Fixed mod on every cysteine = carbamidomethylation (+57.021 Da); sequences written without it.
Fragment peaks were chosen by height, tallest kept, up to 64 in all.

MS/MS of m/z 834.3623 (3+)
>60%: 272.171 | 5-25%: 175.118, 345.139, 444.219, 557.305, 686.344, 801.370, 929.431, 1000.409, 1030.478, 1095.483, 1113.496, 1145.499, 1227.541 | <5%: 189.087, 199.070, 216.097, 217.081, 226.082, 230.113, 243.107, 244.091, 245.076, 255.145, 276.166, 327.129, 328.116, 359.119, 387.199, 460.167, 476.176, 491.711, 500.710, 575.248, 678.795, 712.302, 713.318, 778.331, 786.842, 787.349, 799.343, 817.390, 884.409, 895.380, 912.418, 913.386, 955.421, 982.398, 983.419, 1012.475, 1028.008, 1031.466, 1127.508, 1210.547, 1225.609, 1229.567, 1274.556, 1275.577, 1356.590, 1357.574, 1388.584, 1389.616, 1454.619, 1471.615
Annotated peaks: y1 175.118, y2 272.171, y3 387.199, y4 444.219, y5 557.305, y6 686.344, y7 801.370, y8 929.431, y9 1030.478, y10 1145.499, y11 1274.556, y12 1388.584, b2 217.081, b3 345.139, b4 476.176, b5 575.248, b6 712.302, b7 799.343, b8 913.386, b9 1000.409, b9++ 500.710, b10 1113.496, b11 1227.541, b12 1356.590, b12++ 678.795, b13 1471.615, b14++ 786.842, y2-NH3 255.145, y9-H2O 1012.475, y10-H2O 1127.508, y17-NH3++ 955.421, b2-H2O 199.070, b3-H2O 327.129, b3-NH3 328.116, b9-H2O 982.398, b9-H2O++ 491.711, b10-H2O 1095.483, a2 189.087, internal-NE-CO 216.097, internal-NE-H2O 226.082, internal-TQ 230.113, internal-NE 244.091, internal-ED 245.076, internal-NED 359.119, internal-NEDT 460.167, b14++ M+1 787.349
Top candidate: DTQMVHSNSLNEDTQDELGDPR
Match confidence: confident
Alternatives: n/a
Elemental formula: C99H157N31O43S | Error: -4.9 ppm | Intensity explained: 88% | Bond coverage: 20 of 21 | Precursor neutral mass: 2500.065 Da

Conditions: Organism(s): Cricetulus griseus. Sample details: strain: CHO-K1 (monoclonal antibody producing); material: cells; medium: SFM-II; treatment: temperature shift to 31 °C. The digest was prepared with trypsin. The peptide ions were fragmented by HCD; the mass spectrometer was Orbitrap Eclipse.